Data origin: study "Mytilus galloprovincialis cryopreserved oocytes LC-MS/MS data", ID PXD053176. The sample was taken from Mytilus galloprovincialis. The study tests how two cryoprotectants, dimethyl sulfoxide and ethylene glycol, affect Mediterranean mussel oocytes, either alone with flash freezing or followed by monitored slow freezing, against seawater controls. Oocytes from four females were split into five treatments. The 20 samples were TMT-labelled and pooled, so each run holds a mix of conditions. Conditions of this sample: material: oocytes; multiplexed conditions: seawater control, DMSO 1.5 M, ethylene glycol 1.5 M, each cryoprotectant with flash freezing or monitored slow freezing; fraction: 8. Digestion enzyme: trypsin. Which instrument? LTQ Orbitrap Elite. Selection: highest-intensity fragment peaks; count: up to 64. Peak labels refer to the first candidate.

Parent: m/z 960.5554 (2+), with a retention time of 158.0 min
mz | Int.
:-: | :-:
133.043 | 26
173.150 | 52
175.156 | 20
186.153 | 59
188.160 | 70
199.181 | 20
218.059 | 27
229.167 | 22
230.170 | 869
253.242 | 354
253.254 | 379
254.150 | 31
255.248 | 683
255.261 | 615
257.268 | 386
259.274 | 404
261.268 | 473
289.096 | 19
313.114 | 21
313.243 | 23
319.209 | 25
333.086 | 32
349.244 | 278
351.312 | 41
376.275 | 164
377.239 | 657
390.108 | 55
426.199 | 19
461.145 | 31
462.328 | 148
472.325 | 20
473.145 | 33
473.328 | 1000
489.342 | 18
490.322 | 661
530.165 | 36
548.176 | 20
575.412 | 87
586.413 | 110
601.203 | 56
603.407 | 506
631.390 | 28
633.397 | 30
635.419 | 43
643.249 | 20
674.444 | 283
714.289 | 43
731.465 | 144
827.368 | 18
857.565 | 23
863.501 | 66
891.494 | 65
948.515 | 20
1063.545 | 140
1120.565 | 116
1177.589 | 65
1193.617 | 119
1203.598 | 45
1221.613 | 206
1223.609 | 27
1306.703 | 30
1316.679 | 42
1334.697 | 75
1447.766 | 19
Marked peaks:
376.275 y(1) +K[TMT6plex]
473.328 y(2) +P
586.413 y(3) +I
857.565 y(6) +GTI
377.239 b(1) +[TMT6plex]-F
490.322 b(2) +L
603.407 b(3) +L
674.444 b(4) +A
731.465 b(5) +G
891.494 b(6) +C[Carbamidomethyl]
948.515 b(7) +G
1063.545 b(8) +D
1120.565 b(9) +G
1221.613 b(10) +T
1334.697 b(11) +I
1203.598 b(10)-H2O
1316.679 b(11)-H2O
349.244 a(1)
462.328 a(2)
575.412 a(3)
863.501 a(6)
1193.617 a(10)
1306.703 a(11)
218.059 int. GC[Carbamidomethyl]
289.096 int. AGC[Carbamidomethyl]
333.086 int. C[Carbamidomethyl]GD
390.108 int. GC[Carbamidomethyl]GD
133.043 immonium C(cam)
230.170 cleaved tag
Assignment: [TMT6plex]-FLLAGC[Carbamidomethyl]GDGTIIPK[TMT6plex], probability 0.99
Calculated monoisotopic mass: 1919.0956 Da
Share of listed intensity explained: 59%
Neutral mass: 1919.096 Da